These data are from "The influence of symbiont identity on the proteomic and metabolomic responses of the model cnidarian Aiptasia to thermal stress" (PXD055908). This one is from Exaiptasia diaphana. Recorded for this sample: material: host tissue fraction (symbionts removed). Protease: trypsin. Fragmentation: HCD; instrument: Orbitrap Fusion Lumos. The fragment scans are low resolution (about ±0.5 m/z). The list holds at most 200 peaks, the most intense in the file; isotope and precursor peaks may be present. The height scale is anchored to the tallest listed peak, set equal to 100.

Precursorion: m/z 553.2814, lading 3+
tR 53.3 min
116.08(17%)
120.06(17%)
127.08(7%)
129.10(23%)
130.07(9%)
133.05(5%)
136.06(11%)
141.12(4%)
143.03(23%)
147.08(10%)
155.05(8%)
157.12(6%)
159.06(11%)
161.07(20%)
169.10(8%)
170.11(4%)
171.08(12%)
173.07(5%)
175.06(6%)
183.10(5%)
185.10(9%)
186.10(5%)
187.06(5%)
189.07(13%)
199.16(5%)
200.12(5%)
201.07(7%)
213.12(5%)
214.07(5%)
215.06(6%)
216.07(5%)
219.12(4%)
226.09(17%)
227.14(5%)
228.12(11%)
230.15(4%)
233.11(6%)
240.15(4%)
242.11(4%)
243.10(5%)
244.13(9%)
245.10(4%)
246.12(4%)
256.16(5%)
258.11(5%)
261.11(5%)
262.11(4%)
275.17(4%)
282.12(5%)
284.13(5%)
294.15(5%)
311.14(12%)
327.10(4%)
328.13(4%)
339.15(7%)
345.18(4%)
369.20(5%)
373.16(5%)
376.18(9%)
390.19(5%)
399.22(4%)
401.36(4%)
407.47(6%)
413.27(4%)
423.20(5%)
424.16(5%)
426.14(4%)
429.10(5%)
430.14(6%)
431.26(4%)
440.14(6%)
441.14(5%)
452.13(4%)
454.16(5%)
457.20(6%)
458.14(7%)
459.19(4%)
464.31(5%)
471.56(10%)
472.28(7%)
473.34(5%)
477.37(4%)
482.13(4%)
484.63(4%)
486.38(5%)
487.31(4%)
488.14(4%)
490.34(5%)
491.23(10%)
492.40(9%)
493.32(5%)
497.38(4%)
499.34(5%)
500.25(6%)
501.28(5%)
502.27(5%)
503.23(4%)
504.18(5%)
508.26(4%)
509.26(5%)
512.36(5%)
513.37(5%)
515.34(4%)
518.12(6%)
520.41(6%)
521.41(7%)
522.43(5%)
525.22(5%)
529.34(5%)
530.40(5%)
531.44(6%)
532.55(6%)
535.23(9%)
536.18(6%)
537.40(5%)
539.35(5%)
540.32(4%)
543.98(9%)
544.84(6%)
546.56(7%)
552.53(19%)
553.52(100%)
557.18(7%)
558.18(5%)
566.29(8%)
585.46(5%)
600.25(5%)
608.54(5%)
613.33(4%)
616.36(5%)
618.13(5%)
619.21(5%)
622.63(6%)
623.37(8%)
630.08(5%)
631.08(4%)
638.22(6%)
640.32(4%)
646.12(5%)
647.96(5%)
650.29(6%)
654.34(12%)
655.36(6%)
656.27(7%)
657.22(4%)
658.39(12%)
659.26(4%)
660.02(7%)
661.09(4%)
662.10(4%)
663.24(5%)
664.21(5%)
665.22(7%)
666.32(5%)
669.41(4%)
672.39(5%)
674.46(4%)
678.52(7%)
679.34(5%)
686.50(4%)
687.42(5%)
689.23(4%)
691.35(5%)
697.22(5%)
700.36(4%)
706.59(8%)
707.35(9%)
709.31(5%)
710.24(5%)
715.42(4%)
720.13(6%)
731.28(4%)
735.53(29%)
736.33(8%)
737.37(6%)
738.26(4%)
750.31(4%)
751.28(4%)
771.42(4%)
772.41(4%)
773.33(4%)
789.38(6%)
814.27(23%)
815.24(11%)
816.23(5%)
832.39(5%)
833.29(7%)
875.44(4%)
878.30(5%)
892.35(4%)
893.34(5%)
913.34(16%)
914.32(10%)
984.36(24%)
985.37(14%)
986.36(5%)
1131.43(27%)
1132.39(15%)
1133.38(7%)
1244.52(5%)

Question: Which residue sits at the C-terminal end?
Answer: K = lysine.

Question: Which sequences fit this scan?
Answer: STGPALFAVC[+57.0215]YDTKK, high

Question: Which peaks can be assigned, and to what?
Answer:
- 735.53: y13++
- 1131.43: y9
- 984.36: y8
- 814.27: y6
- 161.07: a2
- 120.06: imm. F
- 913.34: y7
- 1132.39: y9 isotope
- 985.37: y8 isotope
- 189.07: b2
- 654.34: y5
- 658.39: y11++
- 815.24: y6 isotope
- 136.06: imm. Y
- 491.23: y4
- 471.56: y12+++
- 147.08: y1
- 914.32: y7 isotope
- 707.35: y12++
- 376.18: y3
- 566.29: y9++
- 655.36: y5 isotope
- 457.20: y7++
- 373.16: b8++
- 1244.52: y10
- 275.17: y2

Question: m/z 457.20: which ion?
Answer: The peak at m/z 457.20 comes from y7++, that is, the last 7 residues (VCYDTKK), charge 2+.